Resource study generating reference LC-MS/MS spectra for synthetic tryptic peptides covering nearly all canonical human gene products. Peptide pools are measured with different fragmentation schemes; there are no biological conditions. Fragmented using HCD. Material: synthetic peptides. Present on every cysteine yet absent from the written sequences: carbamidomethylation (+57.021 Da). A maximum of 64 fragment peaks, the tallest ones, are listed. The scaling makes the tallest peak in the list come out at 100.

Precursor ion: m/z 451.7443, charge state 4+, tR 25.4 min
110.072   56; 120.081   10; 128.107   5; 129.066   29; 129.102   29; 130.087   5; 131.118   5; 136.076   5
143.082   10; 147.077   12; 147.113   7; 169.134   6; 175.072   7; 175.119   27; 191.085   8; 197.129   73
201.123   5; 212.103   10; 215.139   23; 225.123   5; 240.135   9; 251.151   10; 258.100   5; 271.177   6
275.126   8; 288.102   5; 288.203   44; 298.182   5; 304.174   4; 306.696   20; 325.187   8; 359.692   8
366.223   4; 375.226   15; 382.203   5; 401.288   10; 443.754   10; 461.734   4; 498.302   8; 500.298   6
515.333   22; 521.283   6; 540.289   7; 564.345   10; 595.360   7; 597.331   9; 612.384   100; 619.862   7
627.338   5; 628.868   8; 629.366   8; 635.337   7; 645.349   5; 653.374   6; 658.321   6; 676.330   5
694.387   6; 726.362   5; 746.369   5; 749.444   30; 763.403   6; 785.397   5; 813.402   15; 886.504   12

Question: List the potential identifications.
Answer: EISSMEKLHHPNIIR
Chance of being right: 0.99
Not ruled out: none close

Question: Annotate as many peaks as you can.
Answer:
* 110.07 = Imm-H
* 147.08 = int(SS-28)
* 175.07 = int(SS)
* 175.12 = y_1
* 201.12 = int(IS)
* 212.10 = int(PN)
* 215.14 = a_2
* 225.12 = b_2-18
* 251.15 = int(LH)
* 271.18 = y_2-17
* 275.13 = int(HH)
* 288.20 = y_2
* 298.18 = y_5-17(2+)
* 306.70 = y_5(2+)
* 325.19 = int(PNI)
* 375.23 = y_6(2+)
* 401.29 = y_3
* 443.75 = y_7(2+)
* 498.30 = y_4-17
* 500.30 = y_8(2+)
* 515.33 = y_4
* 521.28 = y_13(3+)
* 564.35 = y_9(2+)
* 595.36 = y_5-17
* 612.38 = y_5
* 619.86 = y_10-18(2+)
* 628.87 = y_10(2+)
* 629.37 = y_10(2+) 13C
* 694.39 = y_11(2+)
* 749.44 = y_6
* 886.50 = y_7

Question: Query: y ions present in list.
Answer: y1, y2, y3, y4, y5, y6, y7, y8, y9, y10, y11 and y13.

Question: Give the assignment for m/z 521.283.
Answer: The peak at m/z 521.283 is the ion y_13(3+), which here means the last 13 residues (SSMEKLHHPNIIR), charge 3+.

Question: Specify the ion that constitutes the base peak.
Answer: At m/z 612.384: y_5, corresponding to the last 5 residues (PNIIR), charge 1+.

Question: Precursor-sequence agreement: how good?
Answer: The calculated m/z equals 451.7438; accordingly, the error equals +1.1 ppm.